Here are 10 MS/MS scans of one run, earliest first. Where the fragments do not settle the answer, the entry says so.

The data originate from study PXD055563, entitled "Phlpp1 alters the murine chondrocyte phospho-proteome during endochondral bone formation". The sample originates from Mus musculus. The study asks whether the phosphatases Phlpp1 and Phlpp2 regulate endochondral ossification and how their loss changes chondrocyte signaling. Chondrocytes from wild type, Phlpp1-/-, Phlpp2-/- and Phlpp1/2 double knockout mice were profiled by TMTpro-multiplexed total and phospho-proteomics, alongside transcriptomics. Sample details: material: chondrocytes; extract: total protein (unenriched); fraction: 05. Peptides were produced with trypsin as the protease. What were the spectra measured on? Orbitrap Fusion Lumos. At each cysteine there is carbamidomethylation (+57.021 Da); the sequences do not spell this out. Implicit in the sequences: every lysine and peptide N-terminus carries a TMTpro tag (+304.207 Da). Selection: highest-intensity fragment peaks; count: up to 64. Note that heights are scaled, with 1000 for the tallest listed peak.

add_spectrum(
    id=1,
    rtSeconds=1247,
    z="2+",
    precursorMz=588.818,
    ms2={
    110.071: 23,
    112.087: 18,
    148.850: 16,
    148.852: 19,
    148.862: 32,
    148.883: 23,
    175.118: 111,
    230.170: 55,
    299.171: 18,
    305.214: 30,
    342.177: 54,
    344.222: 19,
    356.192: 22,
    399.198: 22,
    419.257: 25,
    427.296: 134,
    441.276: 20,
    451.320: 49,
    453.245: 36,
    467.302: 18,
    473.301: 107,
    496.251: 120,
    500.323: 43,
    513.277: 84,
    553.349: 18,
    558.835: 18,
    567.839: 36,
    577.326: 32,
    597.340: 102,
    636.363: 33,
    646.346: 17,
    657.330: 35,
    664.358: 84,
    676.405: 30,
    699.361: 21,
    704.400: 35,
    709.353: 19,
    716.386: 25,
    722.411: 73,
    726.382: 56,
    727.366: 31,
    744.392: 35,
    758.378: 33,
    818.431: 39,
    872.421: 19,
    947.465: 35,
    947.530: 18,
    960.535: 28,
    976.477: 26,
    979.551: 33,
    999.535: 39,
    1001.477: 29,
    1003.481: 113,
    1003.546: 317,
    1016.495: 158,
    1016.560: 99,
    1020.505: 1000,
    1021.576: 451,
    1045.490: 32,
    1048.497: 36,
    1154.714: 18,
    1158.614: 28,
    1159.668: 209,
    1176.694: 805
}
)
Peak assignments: 496.25 y5-17, 175.12 y1, 664.36 b4, 513.28 y5, 342.18 y3-17, 818.43 b6, 657.33 y7, 636.36 a4, 758.38 y8, 577.33 b3, 305.21 cleaved tag, 419.26 b1, 399.20 y4-17, 112.09 R-17 immonium, 646.35 b4-18
Best match: NTGSPGPSR 90%

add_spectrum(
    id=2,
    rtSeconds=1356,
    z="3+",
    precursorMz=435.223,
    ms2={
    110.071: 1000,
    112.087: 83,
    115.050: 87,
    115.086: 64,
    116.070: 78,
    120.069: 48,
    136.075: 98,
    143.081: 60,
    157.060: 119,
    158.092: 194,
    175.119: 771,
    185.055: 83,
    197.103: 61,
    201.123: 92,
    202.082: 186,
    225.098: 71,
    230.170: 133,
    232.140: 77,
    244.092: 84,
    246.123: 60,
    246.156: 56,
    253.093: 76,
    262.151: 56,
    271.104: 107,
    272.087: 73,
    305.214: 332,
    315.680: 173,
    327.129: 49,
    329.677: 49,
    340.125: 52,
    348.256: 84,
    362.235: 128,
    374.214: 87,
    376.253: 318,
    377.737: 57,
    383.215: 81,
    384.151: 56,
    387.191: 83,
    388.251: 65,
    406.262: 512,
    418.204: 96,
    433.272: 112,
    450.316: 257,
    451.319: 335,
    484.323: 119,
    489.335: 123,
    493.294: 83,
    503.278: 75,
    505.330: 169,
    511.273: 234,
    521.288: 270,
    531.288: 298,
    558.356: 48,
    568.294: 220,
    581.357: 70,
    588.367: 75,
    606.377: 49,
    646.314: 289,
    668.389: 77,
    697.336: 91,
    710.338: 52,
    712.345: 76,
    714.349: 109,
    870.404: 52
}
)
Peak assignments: 110.07 H immonium, 175.12 y1, 406.26 a1, 305.21 cleaved tag, 531.29 y4, 646.31 y5, 521.29 b2, 158.09 y1-17, 418.20 y3, 244.09 internal-QD, 112.09 R-17 immonium, 387.19 b4^2+, 493.29 a2, 253.09 internal-HD, 503.28 b2-18, 225.10 internal-SH, 197.10 internal-SH-28, 340.13 internal-SHD, 870.40 y7, 329.68 b3^2+
Best match: ESHDLQDR 99%
Apparently also in the isolation window: TVTEGGAAHR, 3+, precursor 434.91. Ions: 383.22 y3, 505.33 b2, 511.27 y5, 568.29 y6, 606.38 b3, 697.34 y7

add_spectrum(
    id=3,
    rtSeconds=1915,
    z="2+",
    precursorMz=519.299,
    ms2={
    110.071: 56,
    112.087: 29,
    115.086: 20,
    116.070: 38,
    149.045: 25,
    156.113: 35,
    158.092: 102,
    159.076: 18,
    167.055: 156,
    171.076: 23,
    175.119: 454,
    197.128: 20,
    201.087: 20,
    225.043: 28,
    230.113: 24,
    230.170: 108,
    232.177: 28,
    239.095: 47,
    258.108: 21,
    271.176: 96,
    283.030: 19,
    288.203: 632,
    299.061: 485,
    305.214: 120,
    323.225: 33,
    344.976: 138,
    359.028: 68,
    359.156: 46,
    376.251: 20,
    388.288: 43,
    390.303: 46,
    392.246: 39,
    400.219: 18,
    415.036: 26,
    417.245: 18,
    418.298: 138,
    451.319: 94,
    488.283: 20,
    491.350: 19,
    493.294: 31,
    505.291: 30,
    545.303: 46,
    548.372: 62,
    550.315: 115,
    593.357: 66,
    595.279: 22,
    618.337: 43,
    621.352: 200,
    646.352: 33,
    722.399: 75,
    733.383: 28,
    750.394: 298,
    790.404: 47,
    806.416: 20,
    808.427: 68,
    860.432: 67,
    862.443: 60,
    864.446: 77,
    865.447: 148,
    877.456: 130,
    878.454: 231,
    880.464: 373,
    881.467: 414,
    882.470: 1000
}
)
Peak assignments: 288.20 y2, 175.12 y1, 750.39 b5, 621.35 b4, 305.21 cleaved tag, 550.32 b3, 158.09 y1-17, 271.18 y2-17, 722.40 a5, 593.36 a4, 359.16 internal-GTAE, 392.25 b1, 646.35 y6, 112.09 R-17 immonium, 230.11 internal-GTA, 488.28 y4, 400.22 y3-17, 417.25 y3
Best match: SGTAELR 45% / SGTAEIR 45% / STGAELR 5%

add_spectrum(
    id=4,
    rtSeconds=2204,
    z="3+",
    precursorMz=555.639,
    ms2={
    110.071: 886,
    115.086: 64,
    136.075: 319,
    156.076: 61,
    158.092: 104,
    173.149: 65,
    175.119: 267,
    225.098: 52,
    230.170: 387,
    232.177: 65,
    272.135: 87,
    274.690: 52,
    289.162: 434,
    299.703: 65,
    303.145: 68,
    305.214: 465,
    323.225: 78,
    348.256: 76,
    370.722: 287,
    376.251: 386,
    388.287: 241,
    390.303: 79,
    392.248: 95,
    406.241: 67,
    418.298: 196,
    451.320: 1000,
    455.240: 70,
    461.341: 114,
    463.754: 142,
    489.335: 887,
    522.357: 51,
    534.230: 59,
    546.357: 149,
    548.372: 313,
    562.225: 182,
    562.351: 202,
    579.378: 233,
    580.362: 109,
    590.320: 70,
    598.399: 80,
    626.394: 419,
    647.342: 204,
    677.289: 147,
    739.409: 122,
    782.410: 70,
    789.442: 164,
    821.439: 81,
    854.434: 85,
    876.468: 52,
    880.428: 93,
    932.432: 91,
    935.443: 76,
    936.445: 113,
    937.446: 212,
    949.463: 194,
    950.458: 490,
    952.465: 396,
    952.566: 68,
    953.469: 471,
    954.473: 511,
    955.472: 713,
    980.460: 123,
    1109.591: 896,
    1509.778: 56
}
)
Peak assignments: 451.32 y1, 489.34 b2, 110.07 H immonium, 305.21 cleaved tag, 626.39 b3, 376.25 b1, 370.72 b4^2+, 579.38 y2, 562.35 y2-17, 463.75 b6^2+, 739.41 y3, 461.34 a2, 854.43 y4, 598.40 a3, 348.26 a1, 455.24 b6-17^2+, 406.24 b5^2+
Best match: ALHNADCQK 99%

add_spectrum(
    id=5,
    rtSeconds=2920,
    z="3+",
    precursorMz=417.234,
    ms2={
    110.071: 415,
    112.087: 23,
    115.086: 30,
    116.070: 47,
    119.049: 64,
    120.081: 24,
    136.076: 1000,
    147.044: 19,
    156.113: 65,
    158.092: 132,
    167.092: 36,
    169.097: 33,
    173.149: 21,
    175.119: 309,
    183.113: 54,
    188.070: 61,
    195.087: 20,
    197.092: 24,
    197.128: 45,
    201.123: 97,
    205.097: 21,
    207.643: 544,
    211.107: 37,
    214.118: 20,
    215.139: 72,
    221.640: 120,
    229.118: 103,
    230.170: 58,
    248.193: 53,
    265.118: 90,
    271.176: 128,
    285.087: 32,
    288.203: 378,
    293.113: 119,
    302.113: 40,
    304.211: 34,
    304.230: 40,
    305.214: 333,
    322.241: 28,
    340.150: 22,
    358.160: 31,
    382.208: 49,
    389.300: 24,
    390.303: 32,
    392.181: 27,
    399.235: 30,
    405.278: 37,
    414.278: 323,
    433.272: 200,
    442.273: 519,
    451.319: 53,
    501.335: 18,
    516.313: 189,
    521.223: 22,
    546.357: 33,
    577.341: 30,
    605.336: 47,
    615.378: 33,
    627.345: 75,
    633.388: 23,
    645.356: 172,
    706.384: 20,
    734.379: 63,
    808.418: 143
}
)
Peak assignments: 136.08 Y immonium, 442.27 b1, 110.07 H immonium, 288.20 y2, 305.21 cleaved tag, 414.28 a1, 175.12 y1, 516.31 y4, 645.36 y5, 808.42 y6, 158.09 y1-17, 271.18 y2-17, 221.64 b1^2+, 293.11 internal-YE, 229.12 internal-EV, 201.12 internal-EV-28, 265.12 internal-YE-28, 627.35 y5-18, 734.38 b3, 605.34 b2, 211.11 internal-EV-18, 358.16 internal-EVE, 577.34 a2, 399.24 y3-18, 392.18 internal-YEV, 112.09 R-17 immonium, 521.22 internal-YEVE, 340.15 internal-EVE-18, 706.38 a3
Best match: HYEVEIR 98%

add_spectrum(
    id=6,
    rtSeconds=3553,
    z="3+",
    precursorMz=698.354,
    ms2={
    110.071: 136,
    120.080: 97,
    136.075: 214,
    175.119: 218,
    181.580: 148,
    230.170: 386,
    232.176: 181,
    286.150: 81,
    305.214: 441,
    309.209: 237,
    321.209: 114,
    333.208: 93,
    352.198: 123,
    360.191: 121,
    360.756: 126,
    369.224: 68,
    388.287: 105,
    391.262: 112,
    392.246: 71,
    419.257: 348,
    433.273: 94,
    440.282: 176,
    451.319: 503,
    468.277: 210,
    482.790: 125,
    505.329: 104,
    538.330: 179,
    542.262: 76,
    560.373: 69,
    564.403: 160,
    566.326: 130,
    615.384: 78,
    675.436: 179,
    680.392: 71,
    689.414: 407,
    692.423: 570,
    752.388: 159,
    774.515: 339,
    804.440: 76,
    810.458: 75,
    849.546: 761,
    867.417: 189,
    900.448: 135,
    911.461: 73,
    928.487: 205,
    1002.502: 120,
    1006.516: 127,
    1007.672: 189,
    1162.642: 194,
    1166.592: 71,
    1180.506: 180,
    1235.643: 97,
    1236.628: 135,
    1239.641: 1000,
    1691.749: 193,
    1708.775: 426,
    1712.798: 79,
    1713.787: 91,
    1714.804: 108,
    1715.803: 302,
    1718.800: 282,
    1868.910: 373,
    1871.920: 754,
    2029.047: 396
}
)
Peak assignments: 849.55 y4, 451.32 y1, 305.21 cleaved tag, 419.26 b1, 1162.64 y7-64, 867.42 b5, 1180.51 b8-64, 538.33 a2, 564.40 y2, 752.39 b4, 566.33 b2, 360.76 y3^2+, 482.79 y5^2+, 391.26 a1, 120.08 F immonium
Best match: NFGEDM[+15.9949]DDERLK 99%

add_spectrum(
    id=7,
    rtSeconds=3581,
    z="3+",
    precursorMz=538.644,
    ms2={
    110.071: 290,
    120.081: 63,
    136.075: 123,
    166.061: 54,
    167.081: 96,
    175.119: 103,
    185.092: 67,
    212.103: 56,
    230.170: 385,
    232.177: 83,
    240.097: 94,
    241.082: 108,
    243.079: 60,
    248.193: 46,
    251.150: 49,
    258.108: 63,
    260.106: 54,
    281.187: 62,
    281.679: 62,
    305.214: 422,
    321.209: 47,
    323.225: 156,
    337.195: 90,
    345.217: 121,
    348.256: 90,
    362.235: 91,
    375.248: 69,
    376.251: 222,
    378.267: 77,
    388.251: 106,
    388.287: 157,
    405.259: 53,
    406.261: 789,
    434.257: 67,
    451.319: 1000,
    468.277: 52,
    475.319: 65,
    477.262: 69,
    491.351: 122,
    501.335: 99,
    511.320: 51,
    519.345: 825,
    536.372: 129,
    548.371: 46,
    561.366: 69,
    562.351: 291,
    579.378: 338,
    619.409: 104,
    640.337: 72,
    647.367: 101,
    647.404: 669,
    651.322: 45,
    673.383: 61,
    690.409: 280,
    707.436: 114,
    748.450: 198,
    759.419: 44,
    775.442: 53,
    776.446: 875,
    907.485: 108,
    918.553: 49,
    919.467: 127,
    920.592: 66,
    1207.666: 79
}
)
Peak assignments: 451.32 y1, 776.45 b4, 519.35 b2, 406.26 b1, 647.40 b3, 305.21 cleaved tag, 579.38 y2, 562.35 y2-17, 690.41 y3-17, 748.45 a4, 491.35 a2, 707.44 y3, 907.49 b5, 619.41 a3, 501.34 b2-18, 240.10 internal-QE-18, 378.27 a1, 561.37 y2-18, 258.11 internal-QE, 281.68 y2-17^2+, 260.11 internal-MQ, 759.42 b4-17
Best match: TIQEMQQK 99%

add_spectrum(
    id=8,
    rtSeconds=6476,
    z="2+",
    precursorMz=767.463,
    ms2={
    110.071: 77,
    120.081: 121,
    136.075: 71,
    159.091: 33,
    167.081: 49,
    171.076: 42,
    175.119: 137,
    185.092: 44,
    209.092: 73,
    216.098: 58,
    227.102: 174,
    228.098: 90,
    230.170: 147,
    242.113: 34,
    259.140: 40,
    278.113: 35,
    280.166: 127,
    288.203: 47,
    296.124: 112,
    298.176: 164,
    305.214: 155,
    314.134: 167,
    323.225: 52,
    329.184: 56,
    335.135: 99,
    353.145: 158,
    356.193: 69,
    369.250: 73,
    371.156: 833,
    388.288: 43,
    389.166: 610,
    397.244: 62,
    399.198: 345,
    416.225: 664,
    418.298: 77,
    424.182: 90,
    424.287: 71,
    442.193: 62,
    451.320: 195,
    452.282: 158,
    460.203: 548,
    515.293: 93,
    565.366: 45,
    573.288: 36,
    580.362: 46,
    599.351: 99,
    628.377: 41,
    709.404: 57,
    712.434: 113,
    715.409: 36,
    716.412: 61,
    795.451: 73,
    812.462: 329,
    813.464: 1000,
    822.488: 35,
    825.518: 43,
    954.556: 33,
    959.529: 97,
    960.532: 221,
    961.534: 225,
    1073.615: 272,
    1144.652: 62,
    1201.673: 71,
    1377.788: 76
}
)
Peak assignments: 451.32 y1, 452.28 b1, 305.21 cleaved tag, 120.08 F immonium, 712.43 b3, 599.35 b2, 424.29 a1, 709.40 y3, 580.36 y2, 825.52 b4, 822.49 y4, 954.56 b5
Best match: FFLIEEK 90%

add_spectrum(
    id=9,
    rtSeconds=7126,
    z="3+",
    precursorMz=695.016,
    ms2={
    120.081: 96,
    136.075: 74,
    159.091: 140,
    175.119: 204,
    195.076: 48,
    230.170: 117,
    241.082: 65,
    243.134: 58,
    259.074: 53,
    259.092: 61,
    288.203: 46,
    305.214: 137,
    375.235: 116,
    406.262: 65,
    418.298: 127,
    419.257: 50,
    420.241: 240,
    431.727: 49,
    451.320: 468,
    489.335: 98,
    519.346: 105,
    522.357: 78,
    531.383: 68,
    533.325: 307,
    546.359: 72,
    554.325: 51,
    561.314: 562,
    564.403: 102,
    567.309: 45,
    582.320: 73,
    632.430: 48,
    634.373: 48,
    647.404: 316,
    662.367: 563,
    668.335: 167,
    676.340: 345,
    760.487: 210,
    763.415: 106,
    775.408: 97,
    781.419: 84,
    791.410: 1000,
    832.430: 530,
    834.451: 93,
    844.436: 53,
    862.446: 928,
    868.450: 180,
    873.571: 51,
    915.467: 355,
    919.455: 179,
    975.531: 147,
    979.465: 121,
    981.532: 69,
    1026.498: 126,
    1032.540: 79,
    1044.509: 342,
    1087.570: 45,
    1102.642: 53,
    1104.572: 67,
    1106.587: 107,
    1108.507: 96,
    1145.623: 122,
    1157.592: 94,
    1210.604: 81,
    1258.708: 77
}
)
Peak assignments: 791.41 b4, 862.45 b5, 662.37 b3, 561.31 y4, 832.43 y7, 915.47 y8-64, 676.34 y5, 1044.51 y9-64, 533.33 b2, 420.24 b1, 175.12 y1, 975.53 b6, 159.09 W immonium, 305.21 cleaved tag, 979.47 y8, 375.24 y3, 763.42 a4, 775.41 y6, 1108.51 y9, 1157.59 y10-64, 834.45 a5, 1104.57 b7, 241.08 internal-EE-18, 259.09 internal-EE, 243.13 internal-LE, 844.44 b5-18, 634.37 a3, 288.20 y2
Best match: DLEEALEM[+15.9949]GVDWSLR 99%
Apparently also in the isolation window: TLQLLNDLSIGYSSVR, 3+, precursor 695.06. Ions: 519.35 b2, 647.40 b3, 668.34 y6, 760.49 b4, 781.42 y7, 868.45 y8, 873.57 b5, 981.53 y9, 1102.64 b7, 1210.60 y11

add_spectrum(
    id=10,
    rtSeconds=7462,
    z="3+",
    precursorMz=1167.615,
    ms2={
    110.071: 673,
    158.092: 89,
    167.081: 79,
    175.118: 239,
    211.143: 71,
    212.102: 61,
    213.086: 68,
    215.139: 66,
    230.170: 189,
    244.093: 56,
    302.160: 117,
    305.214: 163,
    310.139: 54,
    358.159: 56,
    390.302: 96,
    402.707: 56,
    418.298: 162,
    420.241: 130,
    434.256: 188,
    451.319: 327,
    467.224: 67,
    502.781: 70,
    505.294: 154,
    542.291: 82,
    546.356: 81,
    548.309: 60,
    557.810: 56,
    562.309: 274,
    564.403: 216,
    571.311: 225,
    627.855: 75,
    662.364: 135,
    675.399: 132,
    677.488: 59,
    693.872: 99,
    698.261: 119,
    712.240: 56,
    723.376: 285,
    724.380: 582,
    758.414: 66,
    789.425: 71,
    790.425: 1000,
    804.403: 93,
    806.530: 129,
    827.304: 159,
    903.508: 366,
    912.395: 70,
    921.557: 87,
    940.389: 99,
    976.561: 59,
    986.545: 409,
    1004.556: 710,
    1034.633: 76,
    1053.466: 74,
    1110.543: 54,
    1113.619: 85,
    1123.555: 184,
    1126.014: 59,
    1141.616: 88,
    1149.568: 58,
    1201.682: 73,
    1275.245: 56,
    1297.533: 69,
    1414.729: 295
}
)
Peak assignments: 790.43 b5, 1004.56 b7, 110.07 H immonium, 986.55 b7-18, 903.51 b6, 451.32 y1, 1414.73 b10, 562.31 b3, 571.31 b8^2+, 564.40 y2, 434.26 b1, 305.21 cleaved tag, 505.29 b2, 675.40 b4, 806.53 y4, 1141.62 b8, 921.56 y5, 1113.62 a8, 1034.63 y6, 627.86 b9^2+, 211.14 internal-LP, 789.43 y11^2+, 213.09 internal-PD, 467.22 internal-DITH, 215.14 internal-IT, 976.56 a7, 677.49 y3, 358.16 internal-DEI, 310.14 internal-PPD
Best match: EAGLDITHICLPPDSGEDEIIDEILK 99%